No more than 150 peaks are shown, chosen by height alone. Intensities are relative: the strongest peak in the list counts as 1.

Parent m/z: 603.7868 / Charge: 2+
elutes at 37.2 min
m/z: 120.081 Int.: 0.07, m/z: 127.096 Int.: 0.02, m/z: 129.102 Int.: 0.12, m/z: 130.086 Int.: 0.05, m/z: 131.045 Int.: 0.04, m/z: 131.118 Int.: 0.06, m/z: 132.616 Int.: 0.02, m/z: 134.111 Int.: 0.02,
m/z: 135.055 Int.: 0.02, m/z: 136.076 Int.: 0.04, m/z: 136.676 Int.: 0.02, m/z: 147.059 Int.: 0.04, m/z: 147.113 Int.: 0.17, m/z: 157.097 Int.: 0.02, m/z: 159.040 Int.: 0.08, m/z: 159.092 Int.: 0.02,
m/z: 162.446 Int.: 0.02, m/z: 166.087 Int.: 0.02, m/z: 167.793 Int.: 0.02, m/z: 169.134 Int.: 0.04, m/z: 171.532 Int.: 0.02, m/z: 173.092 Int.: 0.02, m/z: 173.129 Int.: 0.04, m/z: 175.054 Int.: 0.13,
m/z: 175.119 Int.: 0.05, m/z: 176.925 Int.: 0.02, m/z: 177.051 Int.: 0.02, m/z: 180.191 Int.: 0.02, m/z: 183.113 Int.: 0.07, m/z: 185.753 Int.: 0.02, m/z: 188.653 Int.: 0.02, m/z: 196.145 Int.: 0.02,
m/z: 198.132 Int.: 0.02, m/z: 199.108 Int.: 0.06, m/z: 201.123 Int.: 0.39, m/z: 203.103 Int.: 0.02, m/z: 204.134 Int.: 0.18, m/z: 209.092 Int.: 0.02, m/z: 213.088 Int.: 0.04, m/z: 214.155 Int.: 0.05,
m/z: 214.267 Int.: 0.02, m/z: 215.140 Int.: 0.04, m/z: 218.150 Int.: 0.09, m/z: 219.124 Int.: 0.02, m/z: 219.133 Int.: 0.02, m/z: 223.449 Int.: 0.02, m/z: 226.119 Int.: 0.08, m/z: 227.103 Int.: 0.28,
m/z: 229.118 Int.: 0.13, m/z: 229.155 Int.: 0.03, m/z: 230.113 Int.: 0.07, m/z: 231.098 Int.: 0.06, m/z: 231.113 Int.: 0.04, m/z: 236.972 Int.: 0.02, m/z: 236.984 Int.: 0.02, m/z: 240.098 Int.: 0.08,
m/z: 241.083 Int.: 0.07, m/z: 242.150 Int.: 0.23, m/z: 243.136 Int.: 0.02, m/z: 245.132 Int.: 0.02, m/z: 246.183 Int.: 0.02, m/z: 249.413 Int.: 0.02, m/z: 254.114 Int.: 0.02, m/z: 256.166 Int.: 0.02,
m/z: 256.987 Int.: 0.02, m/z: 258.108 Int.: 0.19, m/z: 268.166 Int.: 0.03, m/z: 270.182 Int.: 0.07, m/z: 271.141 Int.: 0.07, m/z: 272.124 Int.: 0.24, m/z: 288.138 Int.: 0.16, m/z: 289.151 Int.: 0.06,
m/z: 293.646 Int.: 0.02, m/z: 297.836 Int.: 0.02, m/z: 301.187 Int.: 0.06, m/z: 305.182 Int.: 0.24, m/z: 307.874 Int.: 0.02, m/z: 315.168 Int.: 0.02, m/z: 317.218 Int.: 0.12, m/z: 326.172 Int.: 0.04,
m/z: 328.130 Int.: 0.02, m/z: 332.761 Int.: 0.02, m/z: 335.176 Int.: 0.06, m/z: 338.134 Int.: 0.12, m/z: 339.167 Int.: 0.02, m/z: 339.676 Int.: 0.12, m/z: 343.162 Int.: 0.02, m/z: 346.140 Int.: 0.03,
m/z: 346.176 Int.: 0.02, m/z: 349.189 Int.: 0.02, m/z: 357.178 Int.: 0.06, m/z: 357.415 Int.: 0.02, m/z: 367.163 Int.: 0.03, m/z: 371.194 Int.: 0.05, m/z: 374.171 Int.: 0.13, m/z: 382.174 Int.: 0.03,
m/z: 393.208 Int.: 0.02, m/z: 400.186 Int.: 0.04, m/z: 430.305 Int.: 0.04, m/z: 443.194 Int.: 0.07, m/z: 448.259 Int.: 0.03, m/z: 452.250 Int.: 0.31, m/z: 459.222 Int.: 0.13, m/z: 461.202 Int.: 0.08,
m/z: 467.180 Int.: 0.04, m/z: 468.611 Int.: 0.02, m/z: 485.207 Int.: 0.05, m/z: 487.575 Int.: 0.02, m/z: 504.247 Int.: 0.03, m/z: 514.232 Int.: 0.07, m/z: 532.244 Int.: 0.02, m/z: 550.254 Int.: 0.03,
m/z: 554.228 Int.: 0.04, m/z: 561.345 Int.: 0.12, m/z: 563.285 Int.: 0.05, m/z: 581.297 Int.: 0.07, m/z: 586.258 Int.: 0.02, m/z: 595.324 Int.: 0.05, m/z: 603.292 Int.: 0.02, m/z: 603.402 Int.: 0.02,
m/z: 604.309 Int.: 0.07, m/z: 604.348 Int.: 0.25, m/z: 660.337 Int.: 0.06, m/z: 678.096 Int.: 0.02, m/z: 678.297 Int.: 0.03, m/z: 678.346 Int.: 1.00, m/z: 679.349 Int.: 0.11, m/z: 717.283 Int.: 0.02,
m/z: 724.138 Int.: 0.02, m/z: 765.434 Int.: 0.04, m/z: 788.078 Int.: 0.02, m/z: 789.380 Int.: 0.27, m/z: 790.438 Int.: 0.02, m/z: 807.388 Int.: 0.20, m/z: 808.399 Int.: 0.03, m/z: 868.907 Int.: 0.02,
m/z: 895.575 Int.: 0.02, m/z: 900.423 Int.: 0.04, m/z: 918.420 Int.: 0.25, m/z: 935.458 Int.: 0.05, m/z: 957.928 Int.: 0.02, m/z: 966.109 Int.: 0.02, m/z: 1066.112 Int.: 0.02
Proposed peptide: [+43.0058]-DLQEPEFSAK (99%)
Theoretical neutral mass: 1205.5564 Da
Mass error: +2.2 ppm
Backbone bonds with an ion: 9 of 9
Organism: Homo sapiens
Precursor neutral mass: 1205.559 Da
Order not fixed by the main ion series: none
Fragment matches:
120.08	immonium F
129.10	y1-H2O
130.09	y1-NH3
131.05	a1
147.11	y1
159.04	b1
199.11	int. EP-CO
201.12	y2-NH3
209.09	int. EP-H2O
214.16	int. LQ-CO
218.15	y2
227.10	int. EP
230.11	int. QE-CO
240.10	int. QE-H2O
242.15	int. LQ
254.11	b2-H2O
258.11	int. QE
272.12	b2
305.18	y3
339.68	y6 2+
371.19	int. LQE
374.17	int. PEF
382.17	b3-H2O
400.19	b3
452.25	y4
459.22	y8-H2O 2+
461.20	int. PEFS
532.24	int. PEFSA
563.29	y5-H2O
581.30	y5
660.34	y6-H2O
678.35	y6
679.35	y6 isotope
789.38	y7-H2O
807.39	y7
918.42	y8-NH3

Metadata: The material is from Homo sapiens. The sample: clinical group: histologically normal; time: adult; material: monocytes; extract: basic reversed-phase peptide fractionation; method: basic reversed-phase fractionation, LTQ Orbitrap Elite; fraction: 11. Protease used: trypsin. Fragmentation mode: HCD.